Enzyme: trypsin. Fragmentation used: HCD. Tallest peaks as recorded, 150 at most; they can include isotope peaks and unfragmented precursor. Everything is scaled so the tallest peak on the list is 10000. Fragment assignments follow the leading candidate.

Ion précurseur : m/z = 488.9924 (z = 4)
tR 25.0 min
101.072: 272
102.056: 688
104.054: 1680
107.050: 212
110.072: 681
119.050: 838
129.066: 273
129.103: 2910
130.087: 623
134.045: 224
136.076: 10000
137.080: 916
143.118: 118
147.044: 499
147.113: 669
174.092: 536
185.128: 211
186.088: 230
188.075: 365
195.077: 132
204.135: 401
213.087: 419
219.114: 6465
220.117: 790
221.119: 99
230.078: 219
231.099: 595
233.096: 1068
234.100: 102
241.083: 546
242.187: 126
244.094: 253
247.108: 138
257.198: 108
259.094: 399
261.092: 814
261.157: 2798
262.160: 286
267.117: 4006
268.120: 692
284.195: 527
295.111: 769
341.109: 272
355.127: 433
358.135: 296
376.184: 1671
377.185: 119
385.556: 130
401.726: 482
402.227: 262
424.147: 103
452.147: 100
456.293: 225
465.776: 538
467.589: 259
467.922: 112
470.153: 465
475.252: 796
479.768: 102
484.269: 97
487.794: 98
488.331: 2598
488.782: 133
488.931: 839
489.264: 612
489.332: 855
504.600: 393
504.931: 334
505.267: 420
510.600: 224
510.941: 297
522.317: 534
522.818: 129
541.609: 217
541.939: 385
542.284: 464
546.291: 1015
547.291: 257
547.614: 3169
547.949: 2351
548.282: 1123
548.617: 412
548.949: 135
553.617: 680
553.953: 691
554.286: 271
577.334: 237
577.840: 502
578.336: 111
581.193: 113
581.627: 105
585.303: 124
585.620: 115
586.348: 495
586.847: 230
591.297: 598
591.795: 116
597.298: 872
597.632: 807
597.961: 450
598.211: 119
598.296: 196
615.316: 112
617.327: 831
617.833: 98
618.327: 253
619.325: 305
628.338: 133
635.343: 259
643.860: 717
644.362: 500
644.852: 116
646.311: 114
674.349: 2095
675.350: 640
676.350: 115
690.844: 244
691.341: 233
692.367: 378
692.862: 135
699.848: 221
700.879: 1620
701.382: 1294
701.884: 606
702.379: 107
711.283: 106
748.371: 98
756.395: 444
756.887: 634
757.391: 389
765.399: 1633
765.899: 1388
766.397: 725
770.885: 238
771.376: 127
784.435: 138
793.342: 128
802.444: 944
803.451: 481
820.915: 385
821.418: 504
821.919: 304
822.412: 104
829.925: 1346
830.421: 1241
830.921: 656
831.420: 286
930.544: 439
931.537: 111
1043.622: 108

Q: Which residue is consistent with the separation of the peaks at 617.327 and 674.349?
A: Measured gap 57.022 versus residue mass 57.021: a match to glycine (G).

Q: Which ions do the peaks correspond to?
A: 147.113 y(1); 204.135 y(2); 261.157 y(3); 376.184 y(4); 475.252 y(5); 546.291 y(6); 617.327 y(7); 674.349 y(8); 802.444 y(9); 401.726 y(9)++; 930.544 y(10); 465.776 y(10)++; 1043.622 y(11); 522.317 y(11)++; 586.348 y(12)++; 643.860 y(13)++; 700.879 y(14)++; 467.589 y(14)+++; 765.399 y(15)++; 510.600 y(15)+++; 829.925 y(16)++; 553.617 y(16)+++; 597.298 y(17)+++; 295.111 b(2); 129.103 y(1)-H2O; 130.087 y(1)-NH3; 784.435 y(9)-H2O; 577.334 y(12)-H2O++; 577.840 y(12)-NH3++; 635.343 y(13)-NH3++; 692.367 y(14)-NH3++; 756.395 y(15)-H2O++; 756.887 y(15)-NH3++; 820.915 y(16)-H2O++; 821.418 y(16)-NH3++; 267.117 a(2); 129.066 int. GA; 230.078 int. ND; 231.099 int. EE-CO; 233.096 int. ME-CO; 241.083 int. EE-H2O; 242.187 int. LK; 244.094 int. EN; 257.198 int. KK; 259.094 int. EE; 261.092 int. ME; 358.135 int. NDQ; 101.072 imm. Q; 102.056 imm. E; 104.054 imm. M; 136.076 imm. Y; 137.080 imm. Y isotope; 234.100 int. ME-CO isotope; 262.160 y(3) isotope; 268.120 a(2) isotope; 377.185 y(4) isotope; 402.227 y(9)++ isotope; 467.922 y(14)+++ isotope; 522.818 y(11)++ isotope; 547.291 y(6) isotope; 553.953 y(16)+++ isotope; 554.286 y(16)+++ 2nd isotope; 578.336 y(12)-NH3++ isotope; 586.847 y(12)++ isotope; 597.632 y(17)+++ isotope; 597.961 y(17)+++ 2nd isotope; 598.296 y(17)+++ 3rd isotope; 618.327 y(7) isotope; 644.362 y(13)++ isotope; 675.350 y(8) isotope; 676.350 y(8) 2nd isotope; 692.862 y(14)-NH3++ isotope; 701.382 y(14)++ isotope; 701.884 y(14)++ 2nd isotope; 702.379 y(14)++ 3rd isotope; 757.391 y(15)-NH3++ isotope; 765.899 y(15)++ isotope; 766.397 y(15)++ 2nd isotope; 803.451 y(9) isotope; 821.919 y(16)-NH3++ isotope; 830.421 y(16)++ isotope; 830.921 y(16)++ 2nd isotope; 831.420 y(16)++ 3rd isotope

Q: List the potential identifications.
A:
1) YMEENDQLKKGAAVDGGK [almost certain, 99%]

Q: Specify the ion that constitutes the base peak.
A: m/z 136.076 is assigned as imm. Y, that is, the immonium ion of tyrosine.

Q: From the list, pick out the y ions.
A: y1, y2, y3, y4, y5, y6, y7, y8, y9, y10, y11, y12, y13, y14, y15, y16 and y17.